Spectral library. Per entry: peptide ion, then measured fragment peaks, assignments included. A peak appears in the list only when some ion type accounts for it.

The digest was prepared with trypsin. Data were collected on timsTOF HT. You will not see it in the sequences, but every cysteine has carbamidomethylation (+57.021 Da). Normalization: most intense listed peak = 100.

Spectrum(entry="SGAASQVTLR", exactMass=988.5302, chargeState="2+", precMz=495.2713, peaks=[(198.087, 7, "b(3)-H2O"), (216.096, 100, "b(3)"), (287.135, 22, "b(4)"), (389.249, 18, "y(3)"), (488.316, 13, "y(4)"), (616.383, 13, "y(5)"), (703.396, 21, "y(6)")])
Match probability: 99%

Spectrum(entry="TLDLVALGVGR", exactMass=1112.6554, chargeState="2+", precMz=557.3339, peaks=[(72.080, 13, "immonium V"), (86.095, 12, "immonium L/I"), (187.142, 100, "a(2)"), (215.139, 61, "b(2)"), (232.140, 17, "y(2)"), (330.166, 91, "b(3)"), (388.235, 45, "y(4)"), (572.352, 12, "y(6)"), (671.414, 30, "y(7)")])
Match probability: 98%